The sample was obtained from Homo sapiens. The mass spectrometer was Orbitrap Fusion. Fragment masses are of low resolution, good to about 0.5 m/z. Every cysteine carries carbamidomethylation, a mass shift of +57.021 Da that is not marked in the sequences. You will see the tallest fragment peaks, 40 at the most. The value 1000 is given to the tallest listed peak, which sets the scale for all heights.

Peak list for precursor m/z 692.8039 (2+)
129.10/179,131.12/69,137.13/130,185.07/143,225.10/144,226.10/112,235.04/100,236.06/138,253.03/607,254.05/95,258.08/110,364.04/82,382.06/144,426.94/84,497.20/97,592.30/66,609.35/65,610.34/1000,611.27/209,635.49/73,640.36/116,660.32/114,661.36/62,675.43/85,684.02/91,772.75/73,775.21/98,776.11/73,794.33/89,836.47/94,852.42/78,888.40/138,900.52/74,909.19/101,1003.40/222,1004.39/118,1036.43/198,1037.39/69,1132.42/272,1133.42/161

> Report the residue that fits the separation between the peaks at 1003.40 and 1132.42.
They sit 129.02 apart, and that matches glutamate (E) (residue mass 129.04).

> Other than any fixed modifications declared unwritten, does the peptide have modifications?
Yes, it bears a heavy SILAC label on R11.

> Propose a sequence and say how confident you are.
1) DHEDYDPQTVR(+10.01) [99%]

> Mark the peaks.
185.07 y1, 225.10 a2, 235.04 b2-H2O, 236.06 b2-NH3, 253.03 b2, 364.04 b3-H2O, 382.06 b3, 497.20 b4, 592.30 y5-H2O, 610.34 y5, 611.27 y5 13C, 635.49 y10 2+, 660.32 b5, 661.36 b5 13C, 684.02 p-H2O 2+, 775.21 b6, 888.40 y7, 1003.40 y8, 1004.39 y8 13C, 1132.42 y9, 1133.42 y9 13C

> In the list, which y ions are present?
y1, y5, y7, y8, y9 and y10.

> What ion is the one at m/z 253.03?
m/z 253.03 is identified as b2, representing the first 2 residues (DH), charge 1+.